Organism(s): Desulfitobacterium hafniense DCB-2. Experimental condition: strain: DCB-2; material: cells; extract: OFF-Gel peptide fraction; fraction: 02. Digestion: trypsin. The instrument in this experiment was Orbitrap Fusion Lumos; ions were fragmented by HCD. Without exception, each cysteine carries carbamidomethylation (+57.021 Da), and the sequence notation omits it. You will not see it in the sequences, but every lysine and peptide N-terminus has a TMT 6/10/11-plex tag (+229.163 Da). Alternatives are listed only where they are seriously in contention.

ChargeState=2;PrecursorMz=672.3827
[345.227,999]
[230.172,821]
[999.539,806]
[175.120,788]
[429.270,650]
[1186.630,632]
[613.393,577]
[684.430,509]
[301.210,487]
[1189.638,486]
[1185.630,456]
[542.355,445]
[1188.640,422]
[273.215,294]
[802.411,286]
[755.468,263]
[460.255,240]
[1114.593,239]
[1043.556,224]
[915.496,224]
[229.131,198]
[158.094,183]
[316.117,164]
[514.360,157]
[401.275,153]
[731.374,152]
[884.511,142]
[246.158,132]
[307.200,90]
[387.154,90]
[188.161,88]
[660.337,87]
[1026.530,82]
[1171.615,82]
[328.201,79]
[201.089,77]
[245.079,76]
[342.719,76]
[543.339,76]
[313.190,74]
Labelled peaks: [(175.120, "y1"), (246.158, "y2"), (345.227, "y3"), (460.255, "y4"), (660.337, "y6"), (731.374, "y7"), (802.411, "y8"), (915.496, "y9"), (1043.556, "y10"), (301.210, "b1"), (429.270, "b2"), (542.355, "b3"), (613.393, "b4"), (684.430, "b5"), (755.468, "b6"), (884.511, "b7"), (999.539, "b8"), (158.094, "y1-17"), (229.131, "y2-17"), (328.201, "y3-17"), (1026.530, "y10-17"), (273.215, "a1"), (401.275, "a2"), (514.360, "a3"), (201.089, "internal AE"), (245.079, "internal ED"), (313.190, "internal QLA"), (316.117, "internal AED"), (387.154, "internal AAED"), (230.172, "whole tag")]
Peptide: AQLAAAEDVAR (confidence 99%)
Formula: C54[13C]4H99N16[15N]O19 | Mass error: +7.5 ppm | Explained intensity: 78% | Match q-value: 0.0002